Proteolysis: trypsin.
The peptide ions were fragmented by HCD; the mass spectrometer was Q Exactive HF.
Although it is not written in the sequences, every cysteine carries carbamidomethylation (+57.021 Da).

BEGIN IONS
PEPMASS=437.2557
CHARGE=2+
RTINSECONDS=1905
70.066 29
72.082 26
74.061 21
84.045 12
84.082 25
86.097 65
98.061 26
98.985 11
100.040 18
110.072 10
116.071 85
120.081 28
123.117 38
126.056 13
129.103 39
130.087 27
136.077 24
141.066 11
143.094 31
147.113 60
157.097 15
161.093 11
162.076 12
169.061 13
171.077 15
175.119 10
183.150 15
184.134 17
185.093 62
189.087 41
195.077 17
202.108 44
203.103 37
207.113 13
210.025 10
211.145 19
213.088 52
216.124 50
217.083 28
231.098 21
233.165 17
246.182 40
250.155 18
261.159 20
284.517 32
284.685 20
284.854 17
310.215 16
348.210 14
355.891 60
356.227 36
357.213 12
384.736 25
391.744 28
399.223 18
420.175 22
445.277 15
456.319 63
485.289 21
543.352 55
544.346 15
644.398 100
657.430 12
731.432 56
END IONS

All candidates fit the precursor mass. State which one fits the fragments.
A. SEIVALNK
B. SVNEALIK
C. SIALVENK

A (SEIVALNK).

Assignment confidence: 0.95
Fragment assignments: Imm-L/I 86.097, y1 147.113, a2 189.087, y1-H2O 129.103, b2 217.083, y1-NH3 130.087, Imm-V 72.082, y7-H2O^2 384.736, Imm-K-NH3 84.082, y2 261.159, y5 544.346, y4 445.277, Imm-E-H2O 84.045, y6 657.430, y3-NH3 357.213